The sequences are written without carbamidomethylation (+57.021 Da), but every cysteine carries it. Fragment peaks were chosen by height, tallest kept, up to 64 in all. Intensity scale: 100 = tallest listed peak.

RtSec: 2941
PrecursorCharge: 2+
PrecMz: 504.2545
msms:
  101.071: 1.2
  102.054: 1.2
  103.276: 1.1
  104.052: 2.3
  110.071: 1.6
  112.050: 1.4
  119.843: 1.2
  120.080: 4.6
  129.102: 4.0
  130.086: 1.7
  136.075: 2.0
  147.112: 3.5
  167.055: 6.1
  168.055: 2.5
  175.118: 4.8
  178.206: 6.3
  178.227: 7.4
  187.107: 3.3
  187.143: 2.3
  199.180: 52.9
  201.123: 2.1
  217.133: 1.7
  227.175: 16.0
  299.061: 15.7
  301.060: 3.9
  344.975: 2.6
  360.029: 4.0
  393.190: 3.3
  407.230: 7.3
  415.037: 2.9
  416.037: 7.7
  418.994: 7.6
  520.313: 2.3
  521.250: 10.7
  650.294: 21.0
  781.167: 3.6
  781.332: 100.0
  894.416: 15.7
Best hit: IIMEQSMR
Assignment confidence: very high, 99%
PTMs: none | Chemical formula: C41H74N12O13S2 | Mass error: +0.5 ppm | Explained intensity: 67% | Bond coverage: 6 of 7 | Source protein: E3 ubiquitin-protein ligase RNF213 (RNF213, Q63HN8) | Location: 1780-1787 | Species: Homo sapiens | Measured neutral mass: 1006.494 Da
Fragment assignments: y6+ 781.332, a2+ 199.180, y5+ 650.294, b2+ 227.175, y7+ 894.416, y4+ 521.250, y1+ 175.118, y3+ 393.190, imm M 104.052, imm Q 101.071, imm E 102.054

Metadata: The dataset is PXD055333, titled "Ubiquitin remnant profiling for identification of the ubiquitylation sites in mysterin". Sample source (organism): Homo sapiens. The protease used was trypsin. Note that the data were acquired on Orbitrap Fusion Lumos with HCD fragmentation.